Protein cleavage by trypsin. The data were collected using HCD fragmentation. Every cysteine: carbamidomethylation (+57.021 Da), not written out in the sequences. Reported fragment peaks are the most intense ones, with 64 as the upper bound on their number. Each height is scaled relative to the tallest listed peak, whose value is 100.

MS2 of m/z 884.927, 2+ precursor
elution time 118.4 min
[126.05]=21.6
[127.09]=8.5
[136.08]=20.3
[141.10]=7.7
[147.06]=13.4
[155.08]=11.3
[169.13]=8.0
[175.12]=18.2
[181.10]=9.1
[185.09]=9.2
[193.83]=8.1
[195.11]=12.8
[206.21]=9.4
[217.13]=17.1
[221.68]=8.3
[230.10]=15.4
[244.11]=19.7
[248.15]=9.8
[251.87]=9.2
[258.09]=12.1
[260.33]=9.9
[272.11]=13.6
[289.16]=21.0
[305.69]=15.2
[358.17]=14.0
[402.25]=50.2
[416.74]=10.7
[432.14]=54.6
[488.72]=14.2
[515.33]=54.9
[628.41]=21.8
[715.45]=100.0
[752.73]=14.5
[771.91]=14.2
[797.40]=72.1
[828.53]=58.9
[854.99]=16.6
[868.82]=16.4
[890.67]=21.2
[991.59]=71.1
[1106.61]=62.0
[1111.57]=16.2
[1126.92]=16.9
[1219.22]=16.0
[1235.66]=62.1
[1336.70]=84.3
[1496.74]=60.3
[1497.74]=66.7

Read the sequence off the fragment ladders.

For precursor m/z 884.927 and charge 2+: neutral mass 1767.839 Da.

y series, reading in from the C-terminus, initial value water plus a proton (19.018):
y1 175.12: +156.10 = R
y2 289.16: +114.04 = N
y3 402.25: +113.09 = L/I
y4 515.33: +113.08 = L/I
y5 628.41: +113.08 = L/I
y6 715.45: +87.04 = S
y7 828.53: +113.08 = L/I
y8 991.59: +163.06 = Y
y9 1106.61: +115.02 = D
y10 1235.66: +129.05 = E
y11 1336.70: +101.04 = T
y12 1496.74: +160.04 = C(+57.02)
End of the y ladder to MH+: 272.11 = a stretch that the mass alone does not identify

That gives <gap 272.11>CTEDYLSLLLNR; these steps do not settle the rest. L stands for leucine or isoleucine, which have the same mass.

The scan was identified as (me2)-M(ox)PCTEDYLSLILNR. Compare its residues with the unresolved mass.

(me2)-M(ox)P weighs 272.119, for the gap of 272.11.
Its calculated mass is 1767.854 Da, and the precursor gives 1767.839.

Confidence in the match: 0.90
Interpreted peaks:
175.12 → y1+
289.16 → y2+
402.25 → y3+
515.33 → y4+
628.41 → y5+
715.45 → y6+
828.53 → y7+
991.59 → y8+
1106.61 → y9+
1235.66 → y10+
1336.70 → y11+
1496.74 → y12+
797.40 → y13++
230.10 → internal-PC-CO
258.09 → internal-PC
136.08 → Imm-Y
1497.74 → y12+ 13C